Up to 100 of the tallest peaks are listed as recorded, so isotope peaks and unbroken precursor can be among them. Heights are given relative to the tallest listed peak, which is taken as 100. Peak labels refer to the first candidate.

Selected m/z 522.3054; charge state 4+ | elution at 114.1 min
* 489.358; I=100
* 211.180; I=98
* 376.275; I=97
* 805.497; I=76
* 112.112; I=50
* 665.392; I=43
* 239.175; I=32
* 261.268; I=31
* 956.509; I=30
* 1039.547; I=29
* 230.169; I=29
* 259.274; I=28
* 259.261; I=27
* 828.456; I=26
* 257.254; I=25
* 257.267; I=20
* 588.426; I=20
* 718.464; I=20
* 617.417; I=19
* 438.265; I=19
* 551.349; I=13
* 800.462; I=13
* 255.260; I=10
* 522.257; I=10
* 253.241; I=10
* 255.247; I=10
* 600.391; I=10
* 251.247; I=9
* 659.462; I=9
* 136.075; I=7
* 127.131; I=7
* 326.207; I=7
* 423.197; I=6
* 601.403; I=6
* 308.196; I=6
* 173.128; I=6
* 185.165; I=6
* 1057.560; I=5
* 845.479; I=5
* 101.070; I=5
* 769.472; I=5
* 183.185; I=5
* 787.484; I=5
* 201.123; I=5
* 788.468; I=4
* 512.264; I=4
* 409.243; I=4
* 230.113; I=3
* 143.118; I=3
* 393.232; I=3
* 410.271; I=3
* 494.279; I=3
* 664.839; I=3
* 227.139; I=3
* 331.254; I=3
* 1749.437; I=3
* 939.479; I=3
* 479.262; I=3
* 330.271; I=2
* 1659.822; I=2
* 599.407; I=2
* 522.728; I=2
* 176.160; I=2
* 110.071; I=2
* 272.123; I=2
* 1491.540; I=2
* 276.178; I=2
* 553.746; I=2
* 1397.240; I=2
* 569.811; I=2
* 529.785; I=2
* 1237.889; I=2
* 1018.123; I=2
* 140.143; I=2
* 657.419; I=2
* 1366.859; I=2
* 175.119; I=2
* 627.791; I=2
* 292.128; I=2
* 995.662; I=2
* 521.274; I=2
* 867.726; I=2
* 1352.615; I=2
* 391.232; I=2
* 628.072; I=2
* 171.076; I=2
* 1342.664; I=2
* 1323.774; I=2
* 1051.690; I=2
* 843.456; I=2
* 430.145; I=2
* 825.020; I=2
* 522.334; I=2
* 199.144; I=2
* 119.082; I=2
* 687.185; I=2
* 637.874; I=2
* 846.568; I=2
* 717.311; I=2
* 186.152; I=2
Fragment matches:
mz,ion
376.275,y1 +K(tmt)
489.358,y2 +I
588.426,y3 +V
659.462,y4 +A
438.265,b2 +(tmt)-AH
551.349,b3 +L
276.178,b3^2+
665.392,b4 +N
828.456,b5 +Y
956.509,b6 +Q
1057.560,b7 +T
664.839,b10^2+ +VGD
939.479,b6-17
1039.547,b7-18
569.811,b8-18^2+
410.271,a2
800.462,a5
272.123,int. VGD
101.070,immonium Q
110.071,immonium H
136.075,immonium Y
230.169,whole tag
127.131,reporter ion
Likeliest peptide: (tmt)-AHLNYQTVGDVAVIK(tmt)
How sure: almost certain, 99%
Other candidates: none close
Mass error: -3.0 ppm
Backbone bonds with an ion: 11 of 14
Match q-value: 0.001
Species: Mytilus galloprovincialis
Cleavage: one end was not made by the enzyme
Order not fixed by the main ion series: A1-H2, V8-D10

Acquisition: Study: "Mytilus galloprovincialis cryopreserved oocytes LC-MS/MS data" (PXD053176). Organism: Mytilus galloprovincialis. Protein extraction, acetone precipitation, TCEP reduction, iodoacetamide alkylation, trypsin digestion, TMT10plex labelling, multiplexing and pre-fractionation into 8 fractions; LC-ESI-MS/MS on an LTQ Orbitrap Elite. Sample details: material: oocytes; multiplexed conditions: seawater control, DMSO 1.5 M, ethylene glycol 1.5 M, each cryoprotectant with flash freezing or monitored slow freezing; fraction: 5. The digestion used trypsin. MS/MS acquired on LTQ Orbitrap Elite.